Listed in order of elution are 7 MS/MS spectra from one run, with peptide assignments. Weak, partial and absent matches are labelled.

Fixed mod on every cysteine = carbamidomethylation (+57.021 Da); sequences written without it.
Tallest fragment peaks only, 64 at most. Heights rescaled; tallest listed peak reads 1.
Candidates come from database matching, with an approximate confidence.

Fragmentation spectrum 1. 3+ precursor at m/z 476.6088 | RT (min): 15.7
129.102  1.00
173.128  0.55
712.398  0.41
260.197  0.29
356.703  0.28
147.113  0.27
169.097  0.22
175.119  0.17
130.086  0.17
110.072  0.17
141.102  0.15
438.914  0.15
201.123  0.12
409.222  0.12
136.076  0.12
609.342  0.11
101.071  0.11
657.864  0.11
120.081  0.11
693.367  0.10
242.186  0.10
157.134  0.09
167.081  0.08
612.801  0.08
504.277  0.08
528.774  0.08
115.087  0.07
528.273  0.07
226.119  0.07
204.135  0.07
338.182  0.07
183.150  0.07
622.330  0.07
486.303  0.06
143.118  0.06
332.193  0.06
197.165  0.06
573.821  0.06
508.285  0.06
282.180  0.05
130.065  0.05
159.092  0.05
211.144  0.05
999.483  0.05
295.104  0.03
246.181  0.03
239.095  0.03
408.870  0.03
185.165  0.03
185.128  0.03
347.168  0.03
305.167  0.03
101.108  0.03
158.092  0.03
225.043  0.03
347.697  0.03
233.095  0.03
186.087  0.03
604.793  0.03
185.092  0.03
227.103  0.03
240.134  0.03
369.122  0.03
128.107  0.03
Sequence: LPALSEKDKADLK [0.90]
Mods: none
Explained intensity: 36%
Backbone bonds with an ion: 5 of 12
Observed mass: 1426.805 Da
Explained peaks: imm. K (101.108); y(1)-H2O (129.102); y(1)-NH3 (130.086); y(1) (147.113); a(2) (183.150); b(2) (211.144); y(2)-H2O (242.186); y(2) (260.197); b(3) (282.180); y(12)^3 (438.914); y(10)^2 (573.821); y(11)^2 (609.342); y(12)^2 (657.864)

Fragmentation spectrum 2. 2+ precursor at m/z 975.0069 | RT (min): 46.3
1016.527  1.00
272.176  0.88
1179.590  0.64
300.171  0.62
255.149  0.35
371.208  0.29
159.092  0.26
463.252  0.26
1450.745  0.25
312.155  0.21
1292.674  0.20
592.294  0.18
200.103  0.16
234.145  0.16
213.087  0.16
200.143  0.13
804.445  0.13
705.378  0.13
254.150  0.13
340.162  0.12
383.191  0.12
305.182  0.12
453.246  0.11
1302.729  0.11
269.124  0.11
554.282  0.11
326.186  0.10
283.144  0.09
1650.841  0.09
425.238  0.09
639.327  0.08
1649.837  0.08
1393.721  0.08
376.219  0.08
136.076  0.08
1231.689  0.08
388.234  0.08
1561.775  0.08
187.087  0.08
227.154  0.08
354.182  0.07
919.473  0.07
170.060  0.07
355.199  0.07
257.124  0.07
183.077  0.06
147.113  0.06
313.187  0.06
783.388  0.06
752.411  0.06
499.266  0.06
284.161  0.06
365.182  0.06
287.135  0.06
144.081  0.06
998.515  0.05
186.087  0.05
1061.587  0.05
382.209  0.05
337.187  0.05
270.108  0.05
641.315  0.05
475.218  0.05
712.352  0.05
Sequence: WLAQGTIYPDVIESAASK [0.99]
Mods: none
Explained intensity: 75%
Backbone bonds with an ion: 16 of 17
Observed mass: 1947.999 Da
Explained peaks: imm. Y (136.076); y(1) (147.113); imm. W (159.092); internal QG (186.087); internal AQ (200.103); internal PD (213.087); y(2) (234.145); internal AQG (257.124); internal QGT-H2O (269.124); a(2) (272.176); internal QGT (287.135); b(2) (300.171); y(3) (305.182); internal PDV (312.155); internal LAQ (313.187); b(3) (371.208); y(4) (376.219); internal PDVI (425.238); y(5) (463.252); internal YPDV (475.218); b(4) (499.266); internal PDVIE (554.282); y(6) (592.294); b(6)-H2O (639.327); internal PDVIES (641.315); y(7) (705.378); b(7)-H2O (752.411); y(8) (804.445); y(9) (919.473); y(10)-H2O (998.515); y(10) (1016.527); y(11) (1179.590); y(12) (1292.674); y(13) (1393.721); y(14) (1450.745); y(15)-NH3 (1561.775); y(16) (1649.837); y(16) iso1 (1650.841)

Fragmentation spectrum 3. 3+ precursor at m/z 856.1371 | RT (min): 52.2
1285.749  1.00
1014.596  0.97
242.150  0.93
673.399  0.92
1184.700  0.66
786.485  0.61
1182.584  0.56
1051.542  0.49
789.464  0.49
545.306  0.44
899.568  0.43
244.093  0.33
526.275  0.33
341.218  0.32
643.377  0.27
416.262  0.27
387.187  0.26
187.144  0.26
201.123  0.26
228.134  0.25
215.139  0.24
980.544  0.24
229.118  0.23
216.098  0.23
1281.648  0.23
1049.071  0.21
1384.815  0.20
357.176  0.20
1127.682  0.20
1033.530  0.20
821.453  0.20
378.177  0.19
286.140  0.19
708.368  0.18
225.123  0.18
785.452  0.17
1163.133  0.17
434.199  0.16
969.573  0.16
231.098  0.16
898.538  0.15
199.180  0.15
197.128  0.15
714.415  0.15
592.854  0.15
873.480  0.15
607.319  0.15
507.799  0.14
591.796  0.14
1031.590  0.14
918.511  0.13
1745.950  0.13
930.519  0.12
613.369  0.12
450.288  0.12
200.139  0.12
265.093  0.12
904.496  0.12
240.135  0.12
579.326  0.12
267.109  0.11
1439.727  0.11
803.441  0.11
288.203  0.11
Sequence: IQVEHTITEMVTGIDLIKEQLR [0.99]
Mods: none
Explained intensity: 83%
Backbone bonds with an ion: 18 of 21
Observed mass: 2565.389 Da
Explained peaks: internal TI-CO (187.144); internal TI-H2O (197.128); internal QV-CO (200.139); internal VT (201.123); internal TI (215.139); b(2)-NH3 (225.123); internal QV (228.134); internal VE (229.118); internal TE (231.098); b(2) (242.150); internal EH (267.109); internal GID (286.140); y(2) (288.203); b(3) (341.218); internal QVE (357.176); internal TGID (387.187); y(3) (416.262); y(7)^2 (450.288); y(8)^2 (507.799); b(9)^2 (526.275); y(4) (545.306); a(5) (579.326); b(10)^2 (591.796); y(10)^2 (592.854); b(5) (607.319); y(11)^2 (643.377); y(5) (673.399); b(6) (708.368); y(6) (786.485); b(7)-H2O (803.441); b(7) (821.453); y(15)^2 (873.480); y(7) (899.568); b(8)-H2O (904.496); y(17)^2 (980.544); y(8) (1014.596); b(9)-H2O (1033.530); y(18)^2 (1049.071); b(9) (1051.542); y(9) (1127.682); y(20)^2 (1163.133); b(10) (1182.584); y(10) (1184.700); b(11) (1281.648); y(11) (1285.749); y(12) (1384.815); b(13) (1439.727); y(15) (1745.950)

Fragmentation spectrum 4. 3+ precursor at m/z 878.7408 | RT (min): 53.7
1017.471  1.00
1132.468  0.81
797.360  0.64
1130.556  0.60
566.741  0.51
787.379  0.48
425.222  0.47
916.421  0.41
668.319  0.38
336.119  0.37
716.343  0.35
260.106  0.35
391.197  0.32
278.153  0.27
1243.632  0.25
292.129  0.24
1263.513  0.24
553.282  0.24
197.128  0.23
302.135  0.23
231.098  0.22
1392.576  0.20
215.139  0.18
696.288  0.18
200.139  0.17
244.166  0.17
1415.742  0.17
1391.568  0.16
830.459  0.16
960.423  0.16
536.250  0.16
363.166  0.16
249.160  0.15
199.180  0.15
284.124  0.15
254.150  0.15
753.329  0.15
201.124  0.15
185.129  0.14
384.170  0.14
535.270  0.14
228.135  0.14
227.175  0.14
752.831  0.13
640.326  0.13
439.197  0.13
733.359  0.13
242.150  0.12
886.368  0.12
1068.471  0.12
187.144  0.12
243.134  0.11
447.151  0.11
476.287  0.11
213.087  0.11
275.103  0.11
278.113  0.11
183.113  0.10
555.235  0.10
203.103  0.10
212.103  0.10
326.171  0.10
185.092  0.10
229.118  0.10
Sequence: M[+15.9949]VHNGIEYGDMQLITEAYQFMK [0.99]
Mods: oxidation on M1
Explained intensity: 81%
Backbone bonds with an ion: 16 of 21
Observed mass: 2633.201 Da
Explained peaks: b(2)-CH4SO (183.113); internal IT-CO (187.144); internal IT-H2O (197.128); internal LI-CO (199.180); internal TE-CO (203.103); internal TE-H2O (213.087); internal IT (215.139); internal LI (227.175); internal TE (231.098); internal QL (242.150); internal IE (243.134); internal MQ (260.106); y(2) (278.153); internal TEA-H2O (284.124); internal YQ (292.129); internal TEA (302.135); internal YGD (336.119); internal AYQ (363.166); b(3) (384.170); y(3) (425.222); internal YQF (439.197); y(4)-H2O (535.270); y(4)-NH3 (536.250); y(4) (553.282); b(5) (555.235); b(10)^2 (566.741); a(6) (640.326); b(6) (668.319); b(12)^2 (696.288); y(5) (716.343); b(7)-CH4SO (733.359); b(13)^2 (752.831); b(13)^2 iso1 (753.329); y(6) (787.379); b(7) (797.360); y(7) (916.421); b(8) (960.423); y(8) (1017.471); b(10)-CH4SO (1068.471); y(9) (1130.556); b(10) (1132.468); y(10) (1243.632); b(11) (1263.513); b(12) (1391.568); b(12) iso1 (1392.576)

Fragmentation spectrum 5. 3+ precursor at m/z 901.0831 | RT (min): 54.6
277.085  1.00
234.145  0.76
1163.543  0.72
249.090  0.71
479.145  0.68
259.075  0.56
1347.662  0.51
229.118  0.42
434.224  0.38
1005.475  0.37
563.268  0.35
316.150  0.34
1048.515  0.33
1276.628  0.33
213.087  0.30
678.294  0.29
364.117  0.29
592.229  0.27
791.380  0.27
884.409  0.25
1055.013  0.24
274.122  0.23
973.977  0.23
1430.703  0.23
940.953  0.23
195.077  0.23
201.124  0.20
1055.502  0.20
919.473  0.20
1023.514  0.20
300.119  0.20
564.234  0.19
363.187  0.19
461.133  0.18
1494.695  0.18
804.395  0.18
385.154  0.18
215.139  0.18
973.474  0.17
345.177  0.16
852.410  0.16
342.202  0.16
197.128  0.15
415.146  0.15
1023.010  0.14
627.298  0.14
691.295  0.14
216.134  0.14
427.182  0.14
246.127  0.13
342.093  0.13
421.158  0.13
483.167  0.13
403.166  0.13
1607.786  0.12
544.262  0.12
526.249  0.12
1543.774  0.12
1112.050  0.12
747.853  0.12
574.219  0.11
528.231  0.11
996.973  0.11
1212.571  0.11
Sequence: TELNYKNTEPVLDSDGSYFMYSK [0.35]; or something unlisted [0.65]
Observed mass: 2700.227 Da
Explained peaks: b(2)-H2O (213.087); y(2)-H2O (216.134); y(2) (234.145)

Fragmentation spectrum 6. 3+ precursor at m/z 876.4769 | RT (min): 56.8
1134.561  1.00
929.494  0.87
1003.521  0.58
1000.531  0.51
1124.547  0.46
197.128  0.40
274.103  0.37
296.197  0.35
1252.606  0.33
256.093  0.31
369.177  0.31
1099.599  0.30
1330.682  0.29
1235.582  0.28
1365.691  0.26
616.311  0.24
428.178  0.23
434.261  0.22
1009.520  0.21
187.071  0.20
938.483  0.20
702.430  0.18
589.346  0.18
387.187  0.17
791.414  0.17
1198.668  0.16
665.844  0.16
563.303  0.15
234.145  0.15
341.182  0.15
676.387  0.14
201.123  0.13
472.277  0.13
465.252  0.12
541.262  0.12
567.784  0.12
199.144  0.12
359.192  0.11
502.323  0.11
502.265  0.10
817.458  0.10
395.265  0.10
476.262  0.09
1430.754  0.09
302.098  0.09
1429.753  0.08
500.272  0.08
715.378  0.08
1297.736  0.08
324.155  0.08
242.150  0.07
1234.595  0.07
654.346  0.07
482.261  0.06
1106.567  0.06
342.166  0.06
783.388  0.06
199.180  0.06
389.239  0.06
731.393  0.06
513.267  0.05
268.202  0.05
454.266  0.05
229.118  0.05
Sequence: HGPLALIDADMPVVVVAPTNDLLEK [0.99]
Mods: none
Explained intensity: 59%
Backbone bonds with an ion: 15 of 24
Observed mass: 2626.409 Da
Explained peaks: internal PV (197.128); internal VV (199.144); internal ID-CO (201.123); internal ID (229.118); internal PVV (296.197); internal DAD (302.098); y(3) (389.239); internal PLAL (395.265); internal PTND (428.178); y(8)^2 (465.252); b(5) (476.262); b(10)^2 (502.265); y(4) (502.323); internal PTNDL (541.262); b(11)^2 (567.784); b(6) (589.346); b(12)^2 (616.311); internal PTNDLL (654.346); b(13)^2 (665.844); b(7) (702.430); b(14)^2 (715.378); y(6) (731.393); b(8) (817.458); y(8) (929.494); y(9) (1000.531); b(10) (1003.521); y(10) (1099.599); a(11) (1106.567); b(11) (1134.561); y(11) (1198.668); y(12) (1297.736); b(13) (1330.682); b(14) (1429.753); b(14) iso1 (1430.754)
Apparently also in the isolation window: GESLLQDAFDIESLSK, 2+, precursor 876.44. Ions: b(2) (187.071); y(2) (234.145); b(3) (274.103); b(4) (387.187); y(4) (434.261); b(5) (500.272); y(5) (563.303); y(6) (676.387); y(7) (791.414); y(8) (938.483); y(9) (1009.520); y(10) (1124.547); y(11) (1252.606); y(12) (1365.691)

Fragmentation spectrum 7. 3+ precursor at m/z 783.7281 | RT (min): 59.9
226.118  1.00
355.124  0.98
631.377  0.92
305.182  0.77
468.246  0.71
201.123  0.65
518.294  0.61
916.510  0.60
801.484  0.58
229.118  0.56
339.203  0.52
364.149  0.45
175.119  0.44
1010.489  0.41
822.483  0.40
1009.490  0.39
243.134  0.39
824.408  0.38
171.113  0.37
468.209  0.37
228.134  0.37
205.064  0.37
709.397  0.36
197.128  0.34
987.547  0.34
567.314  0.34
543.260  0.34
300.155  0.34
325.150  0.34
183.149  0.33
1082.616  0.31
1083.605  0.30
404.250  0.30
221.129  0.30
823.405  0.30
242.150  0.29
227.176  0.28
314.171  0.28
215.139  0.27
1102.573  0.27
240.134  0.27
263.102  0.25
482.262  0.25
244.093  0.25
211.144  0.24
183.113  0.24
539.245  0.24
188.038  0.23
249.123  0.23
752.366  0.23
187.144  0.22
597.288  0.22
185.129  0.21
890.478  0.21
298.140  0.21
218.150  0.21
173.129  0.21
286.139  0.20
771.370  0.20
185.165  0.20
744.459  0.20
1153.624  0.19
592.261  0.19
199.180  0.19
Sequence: GM[+15.9949]PQIEVTFDLDADGILNVSAK [0.99]
Mods: oxidation on M2
Explained intensity: 40%
Backbone bonds with an ion: 13 of 21
Observed mass: 2348.162 Da
Explained peaks: y(2)-NH3 (201.123); b(2) (205.064); y(2) (218.150); internal ADG (244.093); internal DGI (286.139); internal LDA (300.155); y(3) (305.182); internal PQI (339.203); internal TFD (364.149); y(4) (404.250); internal PQIE (468.246); y(5) (518.294); b(5) (543.260); internal PQIEV (567.314); y(6) (631.377); y(7) (744.459); b(7) (771.370); y(8) (801.484); y(9) (916.510); y(10) (987.547); y(11) (1102.573)

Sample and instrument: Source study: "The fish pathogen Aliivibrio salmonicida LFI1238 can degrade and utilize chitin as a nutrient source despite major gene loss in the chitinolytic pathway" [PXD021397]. organism=Aliivibrio salmonicida LFI1238. Sample details: strain: LFI1238; medium: minimal medium with 1% beta-chitin as sole carbon source; time: mid-exponential phase. For digestion, trypsin was used. These are HCD spectra acquired on Q Exactive.